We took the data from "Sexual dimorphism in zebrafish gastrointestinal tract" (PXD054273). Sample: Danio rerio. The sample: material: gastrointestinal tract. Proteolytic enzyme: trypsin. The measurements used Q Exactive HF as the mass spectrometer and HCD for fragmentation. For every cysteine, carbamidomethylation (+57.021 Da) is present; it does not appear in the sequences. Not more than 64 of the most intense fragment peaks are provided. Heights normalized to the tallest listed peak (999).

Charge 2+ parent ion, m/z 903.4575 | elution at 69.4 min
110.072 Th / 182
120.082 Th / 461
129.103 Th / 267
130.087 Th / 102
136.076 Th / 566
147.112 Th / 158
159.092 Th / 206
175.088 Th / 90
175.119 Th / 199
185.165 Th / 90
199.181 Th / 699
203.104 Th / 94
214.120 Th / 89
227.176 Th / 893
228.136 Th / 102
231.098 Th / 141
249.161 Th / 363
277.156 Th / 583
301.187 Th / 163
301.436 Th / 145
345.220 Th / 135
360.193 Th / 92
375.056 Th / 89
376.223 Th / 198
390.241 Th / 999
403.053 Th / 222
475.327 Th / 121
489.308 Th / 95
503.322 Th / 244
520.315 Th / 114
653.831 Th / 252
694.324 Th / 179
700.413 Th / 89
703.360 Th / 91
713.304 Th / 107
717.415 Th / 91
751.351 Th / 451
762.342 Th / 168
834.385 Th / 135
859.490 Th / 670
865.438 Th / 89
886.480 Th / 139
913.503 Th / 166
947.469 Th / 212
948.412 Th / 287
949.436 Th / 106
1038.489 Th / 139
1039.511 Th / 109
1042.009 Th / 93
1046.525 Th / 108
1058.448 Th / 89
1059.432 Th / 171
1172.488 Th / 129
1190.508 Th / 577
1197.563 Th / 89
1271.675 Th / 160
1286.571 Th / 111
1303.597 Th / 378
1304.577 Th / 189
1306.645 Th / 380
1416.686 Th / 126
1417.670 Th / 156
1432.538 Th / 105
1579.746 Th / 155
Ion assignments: 390.241 = b3, 227.176 = b2, 199.181 = a2, 277.156 = internal IY, 1190.508 = y11, 136.076 = Y immonium, 120.082 = F immonium, 1303.597 = y12, 249.161 = internal IY-28, 948.412 = y9, 503.322 = b4, 110.072 = H immonium, 1059.432 = y10-17, 762.342 = y7, 1579.746 = y14, 231.098 = internal TE, 1172.488 = y11-18, 1416.686 = y13, 475.327 = a4, 1286.571 = y12-17, 228.136 = internal LN, 203.104 = internal TT, 1058.448 = y10-18
What it could be:
1. IIYLLNQGEHFGTTEA, probability 90%
Calculated monoisotopic mass: 1804.8996 Da
Mass error: +0.5 ppm
Matched intensity: 53%
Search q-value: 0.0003
Protein match: Coatomer subunit gamma-2 (copg2, Q9PUE4)
Organism: Danio rerio
Precursor neutral mass: 1804.900 Da
Termini: one end was not made by the enzyme
Order not shown by the fragments: N6-Q7, G8-E9, H10-A16